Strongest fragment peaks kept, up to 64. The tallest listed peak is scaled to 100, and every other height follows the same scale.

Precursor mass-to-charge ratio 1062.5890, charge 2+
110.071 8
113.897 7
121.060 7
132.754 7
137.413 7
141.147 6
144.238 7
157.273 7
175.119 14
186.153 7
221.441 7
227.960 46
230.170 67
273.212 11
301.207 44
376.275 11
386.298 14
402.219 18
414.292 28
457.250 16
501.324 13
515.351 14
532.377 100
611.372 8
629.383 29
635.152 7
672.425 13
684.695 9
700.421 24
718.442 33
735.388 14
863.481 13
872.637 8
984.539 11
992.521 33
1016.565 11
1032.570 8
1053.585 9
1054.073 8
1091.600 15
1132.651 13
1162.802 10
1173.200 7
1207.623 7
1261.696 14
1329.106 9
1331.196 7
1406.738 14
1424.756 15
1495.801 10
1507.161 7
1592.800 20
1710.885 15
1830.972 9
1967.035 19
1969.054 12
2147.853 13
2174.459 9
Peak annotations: 175.119 = y1 | 532.377 = y2 | 718.442 = y4 | 1132.651 = y8 | 1261.696 = y9 | 1424.756 = y10 | 1495.801 = y11 | 1710.885 = y13 | 301.207 = b1 | 414.292 = b2 | 501.324 = b3 | 629.383 = b4 | 700.421 = b5 | 863.481 = b6 | 992.521 = b7 | 1091.600 = b8 | 1406.738 = b11 | 1592.800 = b13 | 515.351 = y2-NH3 | 1016.565 = y7-NH3 | 611.372 = b4-H2O | 273.212 = a1 | 386.298 = a2 | 672.425 = a5 | 1053.585 = p-H2O 2+ | 1054.073 = p-NH3 2+ | 230.170 = tag ion
Best candidate: (tmt)-AISQAYEVLSDADK(tmt)R (0.99)
Chemical formula: C87[13C]8H156N22[15N]2O30 | Precursor mass error: +0.3 ppm | Share of listed intensity explained: 65% | Bonds covered: 11 of 14 | Order not fixed by the main ion series: L9-D11, A12-D13

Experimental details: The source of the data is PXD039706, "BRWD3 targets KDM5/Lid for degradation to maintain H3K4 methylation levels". The biological source of the sample is Drosophila melanogaster. Recorded for this sample: material: embryos; time: 18-24 h after egg laying; extract: anti-HA immunoprecipitation; mixed conditions: BRWD3-HA IP and Oregon-R control IP, 3 replicates each. The digestion used trypsin. MS instrument: Orbitrap Fusion | fragmentation: HCD.